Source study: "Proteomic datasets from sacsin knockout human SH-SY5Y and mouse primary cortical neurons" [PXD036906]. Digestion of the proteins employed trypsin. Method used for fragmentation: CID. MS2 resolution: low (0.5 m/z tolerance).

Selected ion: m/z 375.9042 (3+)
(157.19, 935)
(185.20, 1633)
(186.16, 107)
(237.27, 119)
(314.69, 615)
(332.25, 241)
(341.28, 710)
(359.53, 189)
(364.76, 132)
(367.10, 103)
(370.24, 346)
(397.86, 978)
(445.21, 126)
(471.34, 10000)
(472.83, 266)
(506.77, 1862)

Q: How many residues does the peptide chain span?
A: 8 amino acid residues.

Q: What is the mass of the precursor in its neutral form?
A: 1124.691 Da, i.e. (m/z − 1.00728) × 3.

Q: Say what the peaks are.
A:
341.28,y4++
397.86,y5++
471.34,y6++
314.69,y6+++
506.77,y7++
185.20,b2
332.25,b3
157.19,a2
370.24,prec-H2O+++

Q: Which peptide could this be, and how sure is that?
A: LAFIAHPK(+229.16) (prob. 99%)